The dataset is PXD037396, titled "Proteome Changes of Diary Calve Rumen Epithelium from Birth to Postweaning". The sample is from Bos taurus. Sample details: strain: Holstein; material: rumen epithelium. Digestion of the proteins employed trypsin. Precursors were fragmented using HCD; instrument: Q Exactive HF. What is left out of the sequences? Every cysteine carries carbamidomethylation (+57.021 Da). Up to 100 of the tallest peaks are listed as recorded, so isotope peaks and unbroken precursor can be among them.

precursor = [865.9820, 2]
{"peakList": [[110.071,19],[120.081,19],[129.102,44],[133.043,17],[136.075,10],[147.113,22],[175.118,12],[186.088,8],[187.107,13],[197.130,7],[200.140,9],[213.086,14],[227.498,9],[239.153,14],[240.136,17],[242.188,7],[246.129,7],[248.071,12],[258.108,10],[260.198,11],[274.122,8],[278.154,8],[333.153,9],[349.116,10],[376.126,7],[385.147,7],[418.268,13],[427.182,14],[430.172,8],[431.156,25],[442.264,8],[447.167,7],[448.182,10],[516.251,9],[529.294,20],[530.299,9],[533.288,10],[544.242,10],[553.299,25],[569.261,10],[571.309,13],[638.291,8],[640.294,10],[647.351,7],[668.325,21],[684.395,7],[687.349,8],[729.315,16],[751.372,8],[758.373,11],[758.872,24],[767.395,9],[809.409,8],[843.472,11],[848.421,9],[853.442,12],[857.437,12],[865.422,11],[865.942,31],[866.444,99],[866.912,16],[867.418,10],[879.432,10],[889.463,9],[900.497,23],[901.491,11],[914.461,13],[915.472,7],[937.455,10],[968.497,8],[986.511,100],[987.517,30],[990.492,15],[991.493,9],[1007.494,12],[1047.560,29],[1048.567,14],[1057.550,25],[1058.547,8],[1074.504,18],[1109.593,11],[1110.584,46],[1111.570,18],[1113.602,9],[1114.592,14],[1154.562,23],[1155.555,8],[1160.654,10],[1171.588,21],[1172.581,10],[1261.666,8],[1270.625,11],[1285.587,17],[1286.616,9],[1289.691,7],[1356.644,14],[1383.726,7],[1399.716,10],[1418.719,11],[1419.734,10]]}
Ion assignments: y1+ +K at 147.11, y2+ +M at 278.15, y5+ +QQI at 647.35, y7+ +PV at 843.47, y8+ +G at 900.50, y9+ +F at 1047.56, y10+ +I at 1160.65, y11+ +E at 1289.69, y12+ +E at 1418.72, b4+ at 442.26, b5+ +E at 571.31, b6+ +I at 684.40, y1-H2O+ at 129.10, b5-H2O+ at 553.30, b9-NH3+ at 968.50, F immonium at 120.08, y9+ isotope at 1048.57
Interpretation: IAKEEIFGPVQQIMK (99%)
PTMs: none
Molecular formula: C79H131N19O22S
Calculated monoisotopic mass: 1729.9437 Da
Error: +3.3 ppm
Backbone bonds with an ion: 9 of 14
Organism: Bos taurus
Neutral mass: 1729.949 Da
Stretches of unproven order: I1-K3, P9-V10, Q11-I13
Looks chimeric with: QGFDLNAPGGEIDASLK/2 at m/z 866.43, with b2+ at 186.09, y2+ at 260.20, b3+ at 333.15, y4+ at 418.27, b4+ at 448.18, y9+ at 889.46, y10+ at 986.51, y11+ at 1057.55, y12+ at 1171.59